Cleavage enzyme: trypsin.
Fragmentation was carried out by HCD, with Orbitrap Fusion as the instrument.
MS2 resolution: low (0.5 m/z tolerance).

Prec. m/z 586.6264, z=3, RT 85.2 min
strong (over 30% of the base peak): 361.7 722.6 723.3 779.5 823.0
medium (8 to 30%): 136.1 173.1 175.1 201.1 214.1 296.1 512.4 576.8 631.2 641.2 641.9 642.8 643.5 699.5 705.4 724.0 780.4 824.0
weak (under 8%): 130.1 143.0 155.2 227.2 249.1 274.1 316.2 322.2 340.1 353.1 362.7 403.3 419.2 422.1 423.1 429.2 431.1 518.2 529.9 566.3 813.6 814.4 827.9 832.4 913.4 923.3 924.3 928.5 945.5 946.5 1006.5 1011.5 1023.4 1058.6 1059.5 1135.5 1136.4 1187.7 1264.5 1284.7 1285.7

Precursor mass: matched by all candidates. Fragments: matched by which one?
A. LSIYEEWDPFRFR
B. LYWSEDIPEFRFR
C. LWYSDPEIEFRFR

It is A, LSIYEEWDPFRFR. In terms of matched b and y ions, the counts are 12 for A, 3 for B and 3 for C.

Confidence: firm
Identified fragments:
imm(Y) 136.1
a2 173.1
y1 175.1
b2 201.1
b3-H2O 296.1
y2 322.2
y5++ 361.7
y6++ 419.2
y7++ 512.4
y8++ 576.8
y9++ or b10++ 641.2
y5-NH3 705.4
y10++ 723.3
y11++ 779.5
y12++ 823.0
y7-NH3 1006.5
y7 1023.4